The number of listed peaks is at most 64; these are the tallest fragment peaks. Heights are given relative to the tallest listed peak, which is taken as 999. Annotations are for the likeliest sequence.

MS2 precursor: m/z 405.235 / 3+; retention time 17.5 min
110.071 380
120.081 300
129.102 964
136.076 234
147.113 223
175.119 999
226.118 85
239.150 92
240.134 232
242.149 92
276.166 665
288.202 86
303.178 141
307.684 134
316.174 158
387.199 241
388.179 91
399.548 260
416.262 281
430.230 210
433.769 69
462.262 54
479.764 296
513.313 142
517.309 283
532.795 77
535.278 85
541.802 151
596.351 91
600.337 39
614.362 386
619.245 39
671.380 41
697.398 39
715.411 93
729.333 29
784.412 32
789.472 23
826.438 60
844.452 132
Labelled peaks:
| m/z | ion |
|---|---|
| 175.119 | y(1) +R |
| 303.178 | y(2) +Q |
| 416.262 | y(3) +L |
| 517.309 | y(4) +T |
| 614.362 | y(5) +P |
| 307.684 | y(5)(2+) |
| 715.411 | y(6) +T |
| 844.452 | y(7) +E |
| 242.149 | b(2) +IQ |
| 600.337 | b(5) +KET |
| 596.351 | y(5)-18 |
| 826.438 | y(7)-18 |
| 541.802 | y(9)-18(2+) |
Best hit: IQKETPTLQR (secure)
Chemical formula: C52H92N16O17; Calculated mass: 1212.6826 Da; Cleavages seen: 8 of 9; Protein's organism: Homo sapiens; Residues the ladder does not order: I1-Q2

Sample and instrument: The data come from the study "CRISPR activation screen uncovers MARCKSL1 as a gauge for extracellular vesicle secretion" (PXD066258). Material from Homo sapiens was analysed. The proteins were cleaved with trypsin. Fragmentation mode: HCD.